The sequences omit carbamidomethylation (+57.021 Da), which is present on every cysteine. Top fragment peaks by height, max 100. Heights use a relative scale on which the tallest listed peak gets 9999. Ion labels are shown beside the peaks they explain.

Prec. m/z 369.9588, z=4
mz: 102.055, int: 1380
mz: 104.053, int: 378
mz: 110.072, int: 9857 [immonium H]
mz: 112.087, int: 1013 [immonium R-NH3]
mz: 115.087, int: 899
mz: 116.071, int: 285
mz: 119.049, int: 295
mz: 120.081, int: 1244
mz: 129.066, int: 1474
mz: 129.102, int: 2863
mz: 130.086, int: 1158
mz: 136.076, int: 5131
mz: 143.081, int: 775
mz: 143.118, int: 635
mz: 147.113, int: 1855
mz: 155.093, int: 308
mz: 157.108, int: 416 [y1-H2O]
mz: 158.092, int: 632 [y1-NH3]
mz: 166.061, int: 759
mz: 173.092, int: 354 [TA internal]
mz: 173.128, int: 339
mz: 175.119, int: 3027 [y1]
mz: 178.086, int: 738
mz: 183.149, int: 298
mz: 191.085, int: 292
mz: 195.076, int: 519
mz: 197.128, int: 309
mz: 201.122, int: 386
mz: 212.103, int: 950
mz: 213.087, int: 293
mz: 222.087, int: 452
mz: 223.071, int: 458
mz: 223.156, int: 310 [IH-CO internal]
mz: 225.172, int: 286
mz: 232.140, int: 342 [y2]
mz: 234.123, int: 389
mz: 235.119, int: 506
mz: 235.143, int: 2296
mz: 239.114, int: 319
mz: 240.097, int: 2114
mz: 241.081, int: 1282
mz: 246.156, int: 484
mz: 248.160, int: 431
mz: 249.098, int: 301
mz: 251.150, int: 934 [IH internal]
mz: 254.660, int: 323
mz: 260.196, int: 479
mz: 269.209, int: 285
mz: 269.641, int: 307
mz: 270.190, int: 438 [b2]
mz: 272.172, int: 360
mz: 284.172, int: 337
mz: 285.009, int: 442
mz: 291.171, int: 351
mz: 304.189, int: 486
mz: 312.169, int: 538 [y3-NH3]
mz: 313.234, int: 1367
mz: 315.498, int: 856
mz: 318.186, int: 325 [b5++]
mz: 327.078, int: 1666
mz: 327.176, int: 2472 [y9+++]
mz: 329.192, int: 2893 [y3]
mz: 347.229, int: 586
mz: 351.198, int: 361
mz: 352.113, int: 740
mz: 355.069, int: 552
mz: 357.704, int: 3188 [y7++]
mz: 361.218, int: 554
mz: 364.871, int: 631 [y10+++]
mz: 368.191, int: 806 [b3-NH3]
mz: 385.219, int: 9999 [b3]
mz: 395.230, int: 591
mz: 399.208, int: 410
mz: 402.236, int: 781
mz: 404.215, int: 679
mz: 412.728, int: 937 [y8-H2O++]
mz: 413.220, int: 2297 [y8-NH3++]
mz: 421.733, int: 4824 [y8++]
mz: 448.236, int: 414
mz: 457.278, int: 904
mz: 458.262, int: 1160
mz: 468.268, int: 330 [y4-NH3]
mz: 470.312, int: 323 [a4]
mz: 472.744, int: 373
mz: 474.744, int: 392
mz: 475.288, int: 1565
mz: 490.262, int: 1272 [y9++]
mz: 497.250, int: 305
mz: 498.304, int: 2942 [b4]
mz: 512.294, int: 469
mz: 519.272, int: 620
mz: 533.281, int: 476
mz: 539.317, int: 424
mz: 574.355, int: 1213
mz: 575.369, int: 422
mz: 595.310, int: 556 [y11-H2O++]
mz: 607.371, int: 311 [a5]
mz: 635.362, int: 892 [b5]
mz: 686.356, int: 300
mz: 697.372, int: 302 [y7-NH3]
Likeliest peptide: RLDIHQGTARPGR (confidence 99%)
PTMs: none; Molecular formula: C61H105N25O18; Monoisotopic mass: 1475.8069 Da; Explained intensity: 49%; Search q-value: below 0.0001; Protein: EF-hand domain-containing protein D1 (Efhd1, Q9D4J1); Organism: Mus musculus; Observed mass: 1475.806 Da

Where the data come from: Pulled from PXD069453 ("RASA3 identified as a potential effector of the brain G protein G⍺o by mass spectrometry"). Sampled organism(s): Mus musculus. Digestion enzyme: trypsin. The instrument in this experiment was Q Exactive Plus; ions were fragmented by HCD.